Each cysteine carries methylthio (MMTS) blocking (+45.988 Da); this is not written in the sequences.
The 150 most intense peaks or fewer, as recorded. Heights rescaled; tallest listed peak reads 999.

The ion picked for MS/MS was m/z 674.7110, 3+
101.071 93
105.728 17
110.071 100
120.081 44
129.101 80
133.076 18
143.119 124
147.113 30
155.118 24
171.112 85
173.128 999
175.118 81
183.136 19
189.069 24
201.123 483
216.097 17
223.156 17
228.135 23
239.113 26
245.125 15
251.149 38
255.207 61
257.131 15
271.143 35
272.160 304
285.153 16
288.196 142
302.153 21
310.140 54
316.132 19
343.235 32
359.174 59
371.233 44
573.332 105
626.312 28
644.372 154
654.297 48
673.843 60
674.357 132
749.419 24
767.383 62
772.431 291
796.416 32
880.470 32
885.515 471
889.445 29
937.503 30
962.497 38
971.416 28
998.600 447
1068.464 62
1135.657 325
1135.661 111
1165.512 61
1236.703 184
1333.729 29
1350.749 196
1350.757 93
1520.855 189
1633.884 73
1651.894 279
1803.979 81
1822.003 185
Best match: TVAVMGINTHLIQAGVELR (very high, 99%)
Error: +1.0 ppm; Intensity explained: 79%; Stretches of unproven order: T1-V2, G6-I7, G15-L18
Ions assigned:
ion	m/z
immonium Q	101.071
immonium H	110.071
int VA-CO	143.119
int VA	171.112
a2	173.128
y1	175.118
int MG	189.069
b2	201.123
int NT	216.097
int HL-CO	223.156
int IN	228.135
int TH	239.113
int HL	251.149
b3	272.160
int AVM	302.153
a4	343.235
int AVMG	359.174
b4	371.233
y5	573.332
y6	644.372
y7	772.431
y8	885.515
y9	998.600
y10	1135.657
y11	1236.703
y12-NH3	1333.729
y12	1350.749
y14	1520.855
y15-H2O	1633.884
y15	1651.894
y17-H2O	1803.979
y17	1822.003

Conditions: Sample origin: Acipenser baerii. Proteolytic enzyme: trypsin. Instrument = Orbitrap Exploris 480.